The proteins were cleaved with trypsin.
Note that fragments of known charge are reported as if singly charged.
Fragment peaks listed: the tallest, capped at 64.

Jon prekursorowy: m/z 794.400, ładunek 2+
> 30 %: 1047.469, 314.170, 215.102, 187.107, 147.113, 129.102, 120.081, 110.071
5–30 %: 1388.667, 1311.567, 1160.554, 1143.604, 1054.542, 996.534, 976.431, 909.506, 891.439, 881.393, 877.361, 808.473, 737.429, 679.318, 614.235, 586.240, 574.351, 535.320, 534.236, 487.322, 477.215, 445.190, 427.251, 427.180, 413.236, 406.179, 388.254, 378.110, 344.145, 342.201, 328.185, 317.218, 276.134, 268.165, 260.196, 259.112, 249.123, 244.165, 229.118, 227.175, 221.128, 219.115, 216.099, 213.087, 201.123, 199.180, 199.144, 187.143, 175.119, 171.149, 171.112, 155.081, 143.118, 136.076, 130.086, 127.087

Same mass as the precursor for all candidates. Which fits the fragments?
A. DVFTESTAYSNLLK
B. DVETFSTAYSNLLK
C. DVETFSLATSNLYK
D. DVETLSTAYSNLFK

Answer B: DVETFSTAYSNLLK. Matched b and y ions by option: 8 for A, 10 for B, 7 for C and 5 for D.

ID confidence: very strong, 99%
What each peak is:
  120.081 imm. F
  129.102 y1-H2O
  130.086 y1-NH3
  136.076 imm. Y
  147.113 y1
  187.107 a2
  215.102 b2
  260.196 y2
  344.145 b3
  427.180 b4-H2O
  445.190 b4
  487.322 y4
  574.351 y5
  909.506 y8
  996.534 y9
  1143.604 y10
  1311.567 b12-NH3